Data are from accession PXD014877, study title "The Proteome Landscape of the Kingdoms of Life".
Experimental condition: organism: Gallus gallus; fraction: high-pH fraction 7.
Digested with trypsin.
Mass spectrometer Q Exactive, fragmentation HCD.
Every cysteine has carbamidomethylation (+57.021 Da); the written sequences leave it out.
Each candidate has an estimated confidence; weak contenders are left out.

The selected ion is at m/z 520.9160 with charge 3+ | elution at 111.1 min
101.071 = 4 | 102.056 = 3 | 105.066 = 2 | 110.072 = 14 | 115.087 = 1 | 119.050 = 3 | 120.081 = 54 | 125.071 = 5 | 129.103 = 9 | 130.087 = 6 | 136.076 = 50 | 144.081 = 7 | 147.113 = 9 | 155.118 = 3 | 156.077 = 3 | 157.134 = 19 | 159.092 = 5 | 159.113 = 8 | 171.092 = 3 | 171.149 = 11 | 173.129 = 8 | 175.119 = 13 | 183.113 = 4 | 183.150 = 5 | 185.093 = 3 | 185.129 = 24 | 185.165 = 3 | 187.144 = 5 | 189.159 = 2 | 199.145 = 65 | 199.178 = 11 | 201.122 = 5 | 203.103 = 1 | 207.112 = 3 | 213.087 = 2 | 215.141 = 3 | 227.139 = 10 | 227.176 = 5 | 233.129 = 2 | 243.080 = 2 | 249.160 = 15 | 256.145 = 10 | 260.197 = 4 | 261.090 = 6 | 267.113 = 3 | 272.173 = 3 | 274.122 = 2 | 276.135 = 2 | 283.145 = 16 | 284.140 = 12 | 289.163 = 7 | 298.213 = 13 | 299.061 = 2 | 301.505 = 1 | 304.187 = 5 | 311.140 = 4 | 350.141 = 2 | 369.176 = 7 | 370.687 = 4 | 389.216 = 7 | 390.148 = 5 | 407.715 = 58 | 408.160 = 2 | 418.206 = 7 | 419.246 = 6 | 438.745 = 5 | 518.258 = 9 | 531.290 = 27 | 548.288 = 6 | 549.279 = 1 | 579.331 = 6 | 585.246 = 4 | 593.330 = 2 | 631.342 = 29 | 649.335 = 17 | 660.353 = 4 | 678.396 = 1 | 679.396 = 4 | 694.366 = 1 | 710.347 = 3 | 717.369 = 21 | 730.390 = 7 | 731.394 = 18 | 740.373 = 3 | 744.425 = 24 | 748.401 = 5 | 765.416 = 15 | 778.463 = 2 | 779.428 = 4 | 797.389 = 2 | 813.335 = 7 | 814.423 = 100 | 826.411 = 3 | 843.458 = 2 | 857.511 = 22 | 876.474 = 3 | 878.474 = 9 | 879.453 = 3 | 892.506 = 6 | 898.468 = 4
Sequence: SCIHSPMVTELMR
Match confidence: 0.85
Other possibilities: n/a
Modified residues: only the fixed ones
Calculated mass: 1559.7258 Da
Bond coverage: 7 of 12
Protein match: Nucleolar protein 58 (NOP58, A0A8V1A6A3)
Protein positions: 111-123
Peptide ends: one end was not made by the enzyme
Identified fragments: [(175.12, "y1"), (419.25, "y3"), (548.29, "y4"), (649.34, "y5"), (748.40, "y6"), (879.45, "y7"), (585.25, "b5"), (813.34, "b7"), (730.39, "y6-H2O"), (102.06, "immonium E"), (110.07, "immonium H")]